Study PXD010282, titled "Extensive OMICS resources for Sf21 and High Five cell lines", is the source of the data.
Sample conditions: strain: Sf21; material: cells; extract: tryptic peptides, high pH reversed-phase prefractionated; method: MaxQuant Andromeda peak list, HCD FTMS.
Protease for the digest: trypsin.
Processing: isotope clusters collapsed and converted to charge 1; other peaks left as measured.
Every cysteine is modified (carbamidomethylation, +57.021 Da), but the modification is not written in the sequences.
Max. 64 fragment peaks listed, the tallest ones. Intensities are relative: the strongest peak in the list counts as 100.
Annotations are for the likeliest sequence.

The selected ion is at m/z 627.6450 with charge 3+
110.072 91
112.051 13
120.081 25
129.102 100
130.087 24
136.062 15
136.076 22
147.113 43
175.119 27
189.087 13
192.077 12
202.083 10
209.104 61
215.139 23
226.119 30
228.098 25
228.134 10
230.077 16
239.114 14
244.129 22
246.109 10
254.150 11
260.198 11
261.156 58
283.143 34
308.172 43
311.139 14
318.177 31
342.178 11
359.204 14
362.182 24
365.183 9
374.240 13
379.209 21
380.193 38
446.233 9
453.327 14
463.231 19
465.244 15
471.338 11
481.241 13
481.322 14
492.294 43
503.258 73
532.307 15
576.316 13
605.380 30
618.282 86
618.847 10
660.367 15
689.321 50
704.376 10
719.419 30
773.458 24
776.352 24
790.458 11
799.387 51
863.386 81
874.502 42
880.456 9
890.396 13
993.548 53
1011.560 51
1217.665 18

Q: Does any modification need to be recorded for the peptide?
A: Yes, it has deamidation on N14.

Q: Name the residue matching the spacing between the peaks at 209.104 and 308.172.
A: The observed gap, 99.068, agrees with the residue mass of valine (V), 99.068.

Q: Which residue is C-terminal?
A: Arginine [R].

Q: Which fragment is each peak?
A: immonium H at 110.072, y1 at 175.119, b2 at 209.104, b3 at 308.172, y3-NH3 at 342.178, y3 at 359.204, b4 at 379.209, y4 at 446.233, b5 at 492.294, y5 at 503.258, b6 at 605.380, y6 at 618.282, y7 at 689.321, b7 at 719.419, y8 at 776.352, b8 at 790.458, y9 at 890.396

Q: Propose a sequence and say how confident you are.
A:
1. AHVALLNASNNSAN[+0.9840]GSPSR (very high, 99%)